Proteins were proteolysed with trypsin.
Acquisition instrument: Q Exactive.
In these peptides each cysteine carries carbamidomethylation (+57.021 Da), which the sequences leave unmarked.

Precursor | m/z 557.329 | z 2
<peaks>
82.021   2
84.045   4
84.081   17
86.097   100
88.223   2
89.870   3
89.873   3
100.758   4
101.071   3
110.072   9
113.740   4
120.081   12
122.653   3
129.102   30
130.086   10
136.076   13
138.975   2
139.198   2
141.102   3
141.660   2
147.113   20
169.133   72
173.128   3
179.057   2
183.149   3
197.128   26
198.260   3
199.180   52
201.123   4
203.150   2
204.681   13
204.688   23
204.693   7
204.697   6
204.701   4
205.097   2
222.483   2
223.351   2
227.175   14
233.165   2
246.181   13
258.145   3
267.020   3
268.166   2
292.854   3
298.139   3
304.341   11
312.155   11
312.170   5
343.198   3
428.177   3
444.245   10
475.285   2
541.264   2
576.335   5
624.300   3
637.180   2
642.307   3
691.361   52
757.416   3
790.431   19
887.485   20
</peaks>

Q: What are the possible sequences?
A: LLPVDTGATVK [high]

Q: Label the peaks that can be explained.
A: 84.081 K-NH3 immonium, 86.097 L/I immonium, 129.102 y1-H2O, 130.086 y1-NH3, 147.113 y1, 169.133 internal PV-CO, 173.128 internal TV-CO, 197.128 internal PV, 199.180 a2, 201.123 internal TV, 227.175 b2, 246.181 y2, 312.155 internal PVD, 444.245 y9++, 475.285 y5, 541.264 internal PVDTGA, 576.335 y6, 691.361 y7, 790.431 y8, 887.485 y9

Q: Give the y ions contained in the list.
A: y1, y2, y5, y6, y7, y8 and y9.